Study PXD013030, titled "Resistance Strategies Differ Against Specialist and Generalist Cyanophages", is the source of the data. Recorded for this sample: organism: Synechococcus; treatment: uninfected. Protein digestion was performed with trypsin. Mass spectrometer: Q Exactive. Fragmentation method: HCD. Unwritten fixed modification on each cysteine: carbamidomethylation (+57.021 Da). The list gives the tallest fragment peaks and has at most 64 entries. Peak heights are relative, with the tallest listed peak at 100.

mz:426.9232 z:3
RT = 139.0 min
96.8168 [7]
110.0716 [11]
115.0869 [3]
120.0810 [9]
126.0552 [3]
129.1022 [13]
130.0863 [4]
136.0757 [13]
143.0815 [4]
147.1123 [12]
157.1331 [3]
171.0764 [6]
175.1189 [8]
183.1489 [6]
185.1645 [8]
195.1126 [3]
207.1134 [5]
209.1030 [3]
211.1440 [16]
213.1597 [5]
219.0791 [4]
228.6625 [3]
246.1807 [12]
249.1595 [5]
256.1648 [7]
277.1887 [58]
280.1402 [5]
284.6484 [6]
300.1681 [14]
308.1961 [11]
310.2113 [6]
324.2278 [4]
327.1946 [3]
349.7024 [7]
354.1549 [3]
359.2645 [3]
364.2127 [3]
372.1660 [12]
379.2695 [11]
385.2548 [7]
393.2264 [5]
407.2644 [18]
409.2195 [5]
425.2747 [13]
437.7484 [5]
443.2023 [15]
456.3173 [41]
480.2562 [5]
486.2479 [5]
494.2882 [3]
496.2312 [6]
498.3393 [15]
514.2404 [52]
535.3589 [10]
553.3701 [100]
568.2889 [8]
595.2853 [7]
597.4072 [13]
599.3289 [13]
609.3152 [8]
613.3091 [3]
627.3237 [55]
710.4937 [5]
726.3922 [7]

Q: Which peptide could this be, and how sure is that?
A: SFHAALVPPLVK
Certainty: 99%

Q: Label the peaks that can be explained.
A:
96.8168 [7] n/a
110.0716 [11] H immonium
115.0869 [3] int AA-CO
120.0810 [9] F immonium
126.0552 [3] n/a
129.1022 [13] y1-H2O
130.0863 [4] y1-NH3
136.0757 [13] n/a
143.0815 [4] int AA
147.1123 [12] y1
157.1331 [3] n/a
171.0764 [6] n/a
175.1189 [8] n/a
183.1489 [6] int PL-CO
185.1645 [8] int LV-CO
195.1126 [3] int PP
207.1134 [5] a2
209.1030 [3] int HA
211.1440 [16] int PL
213.1597 [5] int LV
219.0791 [4] n/a
228.6625 [3] y4++
246.1807 [12] y2
249.1595 [5] n/a
256.1648 [7] int AAL
277.1887 [58] y5++
280.1402 [5] int HAA
284.6484 [6] n/a
300.1681 [14] n/a
308.1961 [11] int PPL
310.2113 [6] int LVP
324.2278 [4] n/a
327.1946 [3] n/a
349.7024 [7] n/a
354.1549 [3] b3-H2O
359.2645 [3] y3
364.2127 [3] n/a
372.1660 [12] b3
379.2695 [11] n/a
385.2548 [7] n/a
393.2264 [5] int HAAL
407.2644 [18] int LVPP
409.2195 [5] n/a
425.2747 [13] n/a
437.7484 [5] n/a
443.2023 [15] b4
456.3173 [41] y4
480.2562 [5] n/a
486.2479 [5] a5
494.2882 [3] n/a
496.2312 [6] b5-H2O
498.3393 [15] n/a
514.2404 [52] b5
535.3589 [10] n/a
553.3701 [100] y5
568.2889 [8] n/a
595.2853 [7] n/a
597.4072 [13] n/a
599.3289 [13] a6
609.3152 [8] b6-H2O
613.3091 [3] n/a
627.3237 [55] b6
710.4937 [5] n/a
726.3922 [7] b7